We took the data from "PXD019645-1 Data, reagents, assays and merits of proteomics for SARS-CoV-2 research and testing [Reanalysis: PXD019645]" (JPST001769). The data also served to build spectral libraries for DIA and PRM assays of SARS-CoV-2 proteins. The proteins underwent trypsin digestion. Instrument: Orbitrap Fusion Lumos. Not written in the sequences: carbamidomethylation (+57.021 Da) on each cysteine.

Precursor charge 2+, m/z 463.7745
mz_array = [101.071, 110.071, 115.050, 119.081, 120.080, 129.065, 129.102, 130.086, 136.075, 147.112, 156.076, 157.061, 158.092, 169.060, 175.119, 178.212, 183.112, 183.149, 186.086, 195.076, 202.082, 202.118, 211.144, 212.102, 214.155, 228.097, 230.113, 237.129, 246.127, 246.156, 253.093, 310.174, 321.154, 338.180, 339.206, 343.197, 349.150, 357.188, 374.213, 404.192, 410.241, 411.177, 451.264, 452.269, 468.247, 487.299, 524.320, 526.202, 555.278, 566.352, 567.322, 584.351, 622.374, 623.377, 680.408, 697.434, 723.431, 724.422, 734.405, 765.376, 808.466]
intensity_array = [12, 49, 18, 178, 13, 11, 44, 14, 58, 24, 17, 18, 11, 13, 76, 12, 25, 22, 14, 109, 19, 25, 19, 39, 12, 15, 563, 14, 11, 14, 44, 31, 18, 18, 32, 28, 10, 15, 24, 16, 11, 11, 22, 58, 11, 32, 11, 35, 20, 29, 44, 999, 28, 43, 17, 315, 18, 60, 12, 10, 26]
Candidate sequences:
1) TQIPLQAR (confidence 0.99)
Modifications: none
Calculated monoisotopic mass: 925.5345 Da
Precursor error: -0.1 ppm
Cleavages seen: 6 of 7
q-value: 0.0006
Interpreted peaks:
| m/z | ion |
|---|---|
| 584.35 | y5 |
| 230.11 | b2 |
| 697.43 | y6 |
| 175.12 | y1 |
| 567.32 | y5-NH3 |
| 212.10 | b2-H2O |
| 487.30 | y4 |
| 343.20 | b3 |
| 808.47 | y7-NH3 |
| 202.12 | a2 |
| 374.21 | y3 |
| 183.15 | internal-IP-CO |
| 211.14 | internal-IP |
| 680.41 | y6-NH3 |
| 357.19 | y3-NH3 |
| 246.16 | y2 |
| 101.07 | Q immonium |
| 158.09 | y1-NH3 |
| 410.24 | internal-PLQA |